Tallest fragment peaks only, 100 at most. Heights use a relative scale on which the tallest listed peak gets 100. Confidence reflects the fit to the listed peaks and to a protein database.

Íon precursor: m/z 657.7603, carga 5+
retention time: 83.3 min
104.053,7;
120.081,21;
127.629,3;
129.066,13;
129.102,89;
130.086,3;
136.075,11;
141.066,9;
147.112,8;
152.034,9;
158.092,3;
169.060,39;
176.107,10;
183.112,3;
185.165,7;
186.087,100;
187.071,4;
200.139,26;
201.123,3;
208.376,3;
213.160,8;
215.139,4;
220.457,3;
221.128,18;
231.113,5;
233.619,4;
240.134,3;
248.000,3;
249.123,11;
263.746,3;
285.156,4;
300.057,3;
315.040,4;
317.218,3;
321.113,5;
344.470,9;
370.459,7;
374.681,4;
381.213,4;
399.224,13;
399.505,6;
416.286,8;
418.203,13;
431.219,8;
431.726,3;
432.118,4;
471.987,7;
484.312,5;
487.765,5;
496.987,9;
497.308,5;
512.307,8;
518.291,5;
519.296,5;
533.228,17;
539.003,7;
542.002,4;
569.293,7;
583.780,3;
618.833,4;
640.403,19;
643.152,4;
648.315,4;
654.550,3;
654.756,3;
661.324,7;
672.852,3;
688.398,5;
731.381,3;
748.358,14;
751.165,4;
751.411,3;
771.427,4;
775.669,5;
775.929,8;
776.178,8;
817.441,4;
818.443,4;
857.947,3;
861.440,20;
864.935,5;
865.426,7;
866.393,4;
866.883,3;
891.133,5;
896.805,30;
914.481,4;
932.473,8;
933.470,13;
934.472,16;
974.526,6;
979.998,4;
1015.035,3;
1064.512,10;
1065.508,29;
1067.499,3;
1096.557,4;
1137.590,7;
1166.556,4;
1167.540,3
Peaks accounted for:
120.081,immonium F
136.075,immonium Y
158.092,a2
169.060,b2-NH3
186.087,b2
285.156,b3
374.681,y7²⁺
381.213,b4-NH3
418.203,y4
431.219,y8²⁺
487.765,y9²⁺
497.308,internal PGTIK
533.228,y5
569.293,y10²⁺
618.833,y11²⁺
661.324,y6
731.381,y19³⁺
748.358,y7
861.440,y8
864.935,y15²⁺
896.805,y24³⁺
974.526,y9
1096.557,y19²⁺
1137.590,y10
Interpretation: GQVLAKPGTIKPHTKFESEVYILSKDEGGR
Match confidence: strong, 90%
Formula: C147H238N40O45 | Error: +2.6 ppm | Matched intensity: 37% | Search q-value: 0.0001 | Order not shown by the fragments: G1-Q2, L4-K6, P7-K11, P12-K15, F16-E19, E27-R30

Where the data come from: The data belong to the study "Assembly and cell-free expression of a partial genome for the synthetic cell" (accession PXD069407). Sample details: material: cell-free expression reaction (PURE system); time: 16 h at 37 °C; extract: tryptic digest. For digestion, trypsin was used. The measurements were made on Q Exactive.